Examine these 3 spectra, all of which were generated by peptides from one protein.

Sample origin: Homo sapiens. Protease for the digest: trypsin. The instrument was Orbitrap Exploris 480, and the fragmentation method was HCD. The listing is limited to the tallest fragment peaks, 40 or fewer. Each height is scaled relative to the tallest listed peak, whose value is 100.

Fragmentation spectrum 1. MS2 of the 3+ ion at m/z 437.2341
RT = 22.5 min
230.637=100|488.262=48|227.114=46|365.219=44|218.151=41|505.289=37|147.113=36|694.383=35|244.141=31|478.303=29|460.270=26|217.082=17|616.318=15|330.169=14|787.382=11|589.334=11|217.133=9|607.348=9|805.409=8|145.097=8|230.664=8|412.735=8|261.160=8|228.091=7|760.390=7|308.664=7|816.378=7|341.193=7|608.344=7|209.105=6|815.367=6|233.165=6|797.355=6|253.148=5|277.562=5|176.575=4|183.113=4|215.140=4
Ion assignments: {"y1": 147.113, "y3^2+": 183.113, "SE internal": 217.082, "y2": 218.151, "b2-17": 227.114, "IF-28 internal": 233.165, "b2": 244.141, "IF internal": 261.160, "b5^2+": 308.664, "SEI internal": 330.169, "b3": 341.193, "y3": 365.219, "a4": 460.270, "y4": 478.303, "b4": 488.262, "y5-18": 589.334, "y5": 607.348, "b5": 616.318, "y6": 694.383, "y7-17": 805.409, "b7-17": 815.367}
Candidate sequences: {"SRPFQSEIFAK": "99%"}

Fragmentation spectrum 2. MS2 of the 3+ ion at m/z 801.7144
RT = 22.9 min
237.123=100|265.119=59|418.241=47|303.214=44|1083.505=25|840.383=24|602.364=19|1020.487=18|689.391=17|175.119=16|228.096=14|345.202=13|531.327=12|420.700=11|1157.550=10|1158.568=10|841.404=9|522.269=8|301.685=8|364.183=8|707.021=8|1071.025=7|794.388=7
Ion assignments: {"y1": 175.119, "a2": 237.123, "b2": 265.119, "y5^2+": 301.685, "y2": 303.214, "y6^2+": 345.202, "b3": 364.183, "y3": 418.241, "y7^2+": 420.700, "y4": 531.327, "y5": 602.364, "y6": 689.391, "y7": 840.383, "y20^2+": 1020.487, "y10": 1083.505, "b12": 1157.550}
Candidate sequences: {"TYVSPTHVGSGAYGSVC[Trioxidation]SAIDKR": "90%"}

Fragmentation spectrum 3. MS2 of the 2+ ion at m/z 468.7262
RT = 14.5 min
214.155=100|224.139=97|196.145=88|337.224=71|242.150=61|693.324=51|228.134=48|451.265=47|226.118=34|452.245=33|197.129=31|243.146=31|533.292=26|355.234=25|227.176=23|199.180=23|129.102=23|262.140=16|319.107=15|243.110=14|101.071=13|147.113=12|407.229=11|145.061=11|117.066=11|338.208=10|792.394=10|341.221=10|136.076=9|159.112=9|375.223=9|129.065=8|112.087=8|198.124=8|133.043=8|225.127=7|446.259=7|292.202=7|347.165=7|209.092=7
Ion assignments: {"a2": 117.066, "y1-18": 129.102, "immonium C(cam)": 133.043, "b2": 145.061, "y1": 147.113, "b3-18": 226.118, "y2": 262.140, "y6^2+": 347.165, "y3": 375.223, "y4": 446.259, "y5": 533.292, "y6": 693.324, "y7": 792.394}
Candidate sequences: {"GSVC[Carbamidomethyl]SAIDK": "99%"}

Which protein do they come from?
Mitogen-activated protein kinase 13 (MAPK13, O15264).

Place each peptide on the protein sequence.
TYVSPTHVGSGAYGSVCSAIDKR (24-46), GSVCSAIDK (37-45), SRPFQSEIFAK (57-67).

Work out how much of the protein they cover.
Sequence coverage: 34/365 residues, 9%.